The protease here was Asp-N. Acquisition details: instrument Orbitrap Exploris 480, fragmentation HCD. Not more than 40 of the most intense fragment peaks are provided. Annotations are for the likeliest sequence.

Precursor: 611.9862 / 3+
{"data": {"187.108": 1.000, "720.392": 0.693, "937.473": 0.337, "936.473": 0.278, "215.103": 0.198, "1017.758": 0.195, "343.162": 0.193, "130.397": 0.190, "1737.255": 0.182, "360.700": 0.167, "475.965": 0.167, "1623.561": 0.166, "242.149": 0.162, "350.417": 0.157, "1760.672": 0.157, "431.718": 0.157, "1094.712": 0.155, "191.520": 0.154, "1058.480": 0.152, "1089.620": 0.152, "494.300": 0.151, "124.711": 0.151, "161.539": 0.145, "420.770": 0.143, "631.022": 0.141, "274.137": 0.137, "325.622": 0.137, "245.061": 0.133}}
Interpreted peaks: y4 = 494.30, y6 +PE = 720.39, y6²⁺ = 360.70, y8 +TD = 936.47, b2 +DV = 215.10, b4 +AG = 343.16, a2 = 187.11, internal AGL = 242.15
Possible peptides: {"DVAGLLSEITDPESFLK": "good"}
Monoisotopic mass: 1832.9408 Da | Error: -2.2 ppm | Backbone bonds with an ion: 5 of 16 | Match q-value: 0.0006 | Precursor neutral mass: 1832.937 Da